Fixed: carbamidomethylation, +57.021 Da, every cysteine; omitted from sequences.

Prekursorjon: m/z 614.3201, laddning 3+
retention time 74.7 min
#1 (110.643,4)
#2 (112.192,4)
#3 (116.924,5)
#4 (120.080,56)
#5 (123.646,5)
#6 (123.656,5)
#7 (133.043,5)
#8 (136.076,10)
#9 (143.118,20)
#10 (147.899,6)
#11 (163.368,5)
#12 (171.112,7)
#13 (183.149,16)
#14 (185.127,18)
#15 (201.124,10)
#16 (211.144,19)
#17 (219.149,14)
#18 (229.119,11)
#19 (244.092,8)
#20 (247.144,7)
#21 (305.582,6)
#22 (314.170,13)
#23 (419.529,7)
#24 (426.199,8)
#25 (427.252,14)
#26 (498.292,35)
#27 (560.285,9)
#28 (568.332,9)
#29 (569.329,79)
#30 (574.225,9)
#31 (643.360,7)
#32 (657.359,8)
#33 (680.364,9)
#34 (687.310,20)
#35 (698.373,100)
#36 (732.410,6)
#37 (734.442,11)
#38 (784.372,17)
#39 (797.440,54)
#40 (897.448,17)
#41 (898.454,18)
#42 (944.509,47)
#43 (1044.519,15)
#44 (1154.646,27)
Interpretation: GIDQCIPLFVEAALER(+10)
Chance of being right: 99%
Runners-up: nothing close
Modified residues: a heavy SILAC label on R16
Error: -2.4 ppm
Backbone bonds with an ion: 12 of 15
From protein: Importin-7 (IPO7, O95373)
Stretches of unproven order: G1-I2, D3-C5
Ion assignments: 120.080 immonium F; 133.043 immonium C(cam); 143.118 a2; 171.112 b2; 183.149 int IP-CO; 185.127 y1; 201.124 int ID-CO; 211.144 int IP; 219.149 int FV-CO; 229.119 int ID; 244.092 int DQ; 247.144 int FV; 314.170 y2; 427.252 y3; 498.292 y4; 569.329 y5; 574.225 b5; 657.359 int PLFVEA; 680.364 y6-H2O; 687.310 b6; 698.373 y6; 784.372 b7; 797.440 y7; 897.448 b8; 898.454 b8 13C; 944.509 y8; 1044.519 b9; 1154.646 y10

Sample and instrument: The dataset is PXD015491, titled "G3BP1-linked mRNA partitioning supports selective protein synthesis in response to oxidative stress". Source species: Homo sapiens. Experimental condition: strain: PC-3; material: cells; extract: streptavidin pull-down of APEX-biotinylated proteins; silac mix: light empty-vector APEX control and heavy APEX-G3BP1. Digested with trypsin. Acquisition details: instrument Orbitrap Fusion Lumos, fragmentation HCD.